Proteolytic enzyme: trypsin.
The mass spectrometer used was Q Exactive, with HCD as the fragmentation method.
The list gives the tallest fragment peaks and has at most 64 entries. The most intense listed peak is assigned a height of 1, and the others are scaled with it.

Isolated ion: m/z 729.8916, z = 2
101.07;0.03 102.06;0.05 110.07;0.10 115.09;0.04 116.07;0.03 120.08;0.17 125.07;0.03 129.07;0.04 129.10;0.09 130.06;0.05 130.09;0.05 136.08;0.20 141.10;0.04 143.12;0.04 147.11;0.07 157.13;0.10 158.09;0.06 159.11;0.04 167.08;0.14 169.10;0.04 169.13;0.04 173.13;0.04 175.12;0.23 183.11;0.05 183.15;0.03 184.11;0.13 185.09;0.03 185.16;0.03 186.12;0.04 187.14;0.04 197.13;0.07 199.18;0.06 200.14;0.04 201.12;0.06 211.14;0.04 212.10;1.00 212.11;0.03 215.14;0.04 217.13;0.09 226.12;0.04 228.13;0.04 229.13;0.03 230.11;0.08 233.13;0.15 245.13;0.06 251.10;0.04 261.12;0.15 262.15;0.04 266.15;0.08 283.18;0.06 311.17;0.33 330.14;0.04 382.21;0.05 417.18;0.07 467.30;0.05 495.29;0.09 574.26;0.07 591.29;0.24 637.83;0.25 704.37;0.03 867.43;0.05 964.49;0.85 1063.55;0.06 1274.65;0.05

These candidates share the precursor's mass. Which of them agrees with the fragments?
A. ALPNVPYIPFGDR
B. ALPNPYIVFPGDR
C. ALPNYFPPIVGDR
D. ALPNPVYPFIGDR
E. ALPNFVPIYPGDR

A, sequence ALPNVPYIPFGDR.

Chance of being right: 99%
Explained peaks:
y8	964.49
int. PNV	311.17
y11++	637.83
y5	591.29
y1	175.12
immonium Y	136.08
immonium F	120.08
a2	157.13
b5	495.29
int. PFGD	417.18
y5-NH3	574.26
y9	1063.55
y1-NH3	158.09
y7	867.43
y11	1274.65
a5	467.30
y3-NH3	330.14
y6	704.37